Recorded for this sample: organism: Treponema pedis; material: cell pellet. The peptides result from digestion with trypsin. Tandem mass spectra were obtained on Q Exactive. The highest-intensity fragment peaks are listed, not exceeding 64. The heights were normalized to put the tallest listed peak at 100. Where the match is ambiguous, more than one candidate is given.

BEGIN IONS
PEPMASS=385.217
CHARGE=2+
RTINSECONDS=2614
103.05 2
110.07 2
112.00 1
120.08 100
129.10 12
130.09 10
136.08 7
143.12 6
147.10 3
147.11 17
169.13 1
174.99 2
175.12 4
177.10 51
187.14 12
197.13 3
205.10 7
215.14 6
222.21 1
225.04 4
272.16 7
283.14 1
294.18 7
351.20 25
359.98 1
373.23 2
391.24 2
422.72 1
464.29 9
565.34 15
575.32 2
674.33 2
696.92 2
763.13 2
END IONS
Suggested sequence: GFTLGFK
Certainty: near certain
Lower-ranked matches: none in contention
Modifications: none
Chemical formula: C38H56N8O9
Calculated mass: 768.4170 Da
Share of listed intensity explained: 86%
Source protein: Outer membrane protein beta-barrel domain-containing protein (TPE_0627, S5ZYJ0)
Position in protein: 26-32
Order not shown by the fragments: G1-F2
Assigned peaks: F immonium 120.08; y1-H2O 129.10; y1-NH3 130.09; y1 147.11; a2 177.10; internal TL-CO 187.14; internal TL-H2O 197.13; b2 205.10; internal TL 215.14; internal TLG 272.16; y2 294.18; y3 351.20; y4 464.29; y5 565.34